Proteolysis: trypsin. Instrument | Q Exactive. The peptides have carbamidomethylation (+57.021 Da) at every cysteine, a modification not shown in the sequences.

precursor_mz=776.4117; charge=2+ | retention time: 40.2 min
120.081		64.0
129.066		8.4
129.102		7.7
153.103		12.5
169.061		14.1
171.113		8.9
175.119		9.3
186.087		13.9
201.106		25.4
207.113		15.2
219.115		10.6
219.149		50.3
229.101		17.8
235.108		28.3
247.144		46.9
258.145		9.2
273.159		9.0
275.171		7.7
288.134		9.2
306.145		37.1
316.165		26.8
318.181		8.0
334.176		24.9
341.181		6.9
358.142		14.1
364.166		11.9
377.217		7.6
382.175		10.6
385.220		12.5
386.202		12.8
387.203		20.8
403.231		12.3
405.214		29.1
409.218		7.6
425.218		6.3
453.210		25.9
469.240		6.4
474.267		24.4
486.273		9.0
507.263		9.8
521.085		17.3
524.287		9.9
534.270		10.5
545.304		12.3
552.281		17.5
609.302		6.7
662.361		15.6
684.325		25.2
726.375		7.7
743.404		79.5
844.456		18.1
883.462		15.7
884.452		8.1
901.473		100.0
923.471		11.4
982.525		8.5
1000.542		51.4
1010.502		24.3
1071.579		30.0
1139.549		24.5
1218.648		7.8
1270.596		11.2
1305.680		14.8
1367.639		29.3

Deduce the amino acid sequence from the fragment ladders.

Taking the precursor at m/z 776.4117 with its charge of 2+, we get a neutral mass of 1550.809 Da.

y-ion series, C-terminus onward, starting at 19.018 (water plus a proton):
y2 275.171: +256.153 = maybe K + Q; order not shown
y3 403.231: +128.060 = Q
y4 474.267: +71.036 = A
y5 545.304: +71.037 = A
y7 743.404: +198.100 = maybe P + T; order not shown
y8 844.456: +101.052 = T
y9 901.473: +57.017 = G
y10 1000.542: +99.069 = V
y11 1071.579: +71.037 = A
y12 1218.648: +147.069 = F
y13 1305.680: +87.032 = S
Spacing between the final y ion and MH+: 246.14 = maybe F + V; order not shown

With a proton (1.007) as the starting point, the b ladder from the N-terminus reads:
b2 247.144: +246.137 = maybe F + V; order not shown
b3 334.176: +87.032 = S
b5 552.281: +218.105 = maybe A + F; order not shown

Putting the steps together: [246.137 Da]SFAVGT[198.100 Da]AAQ[256.153 Da]. This is not a full sequence.

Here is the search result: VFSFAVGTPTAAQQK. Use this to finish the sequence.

246.137: VF, 246.137 by calculation
198.100: PT, 198.100 by calculation
256.153: QK, 256.154 by calculation
Calculated mass 1550.809 Da; observed 1550.809 Da.

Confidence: secure
What each peak is: 120.081: imm(F), 129.102: y1-H2O, 171.113: AV internal, 207.113: FS-CO internal, 219.149: a2, 235.108: FS internal, 247.144: b2, 258.145: y2-NH3, 275.171: y2, 288.134: SFA-H2O internal, 306.145: SFA internal, 316.165: b3-H2O, 318.181: FAV internal, 334.176: b3, 341.181: PTAA internal, 364.166: FSF-H2O internal, 382.175: FSF internal, 385.220: y3-H2O, 386.202: y3-NH3, 403.231: y3, 405.214: SFAV internal, 453.210: FSFA internal, 469.240: PTAAQ internal, 474.267: y4, 524.287: a5, 534.270: b5-H2O, 545.304: y5, 552.281: b5, 726.375: y7-NH3, 743.404: y7, 844.456: y8, 883.462: y9-H2O, 884.452: y9-NH3, 901.473: y9, 982.525: y10-H2O, 1000.542: y10, 1071.579: y11, 1218.648: y12, 1305.680: y13
Probable co-eluting peptide: GQPMESFNGPVSFR [z=2] - 175.119: y1, 186.087: b2, 409.218: y3, 662.361: y6, 923.471: y8, 1010.502: y9, 1139.549: y10, 1270.596: y11, 1367.639: y12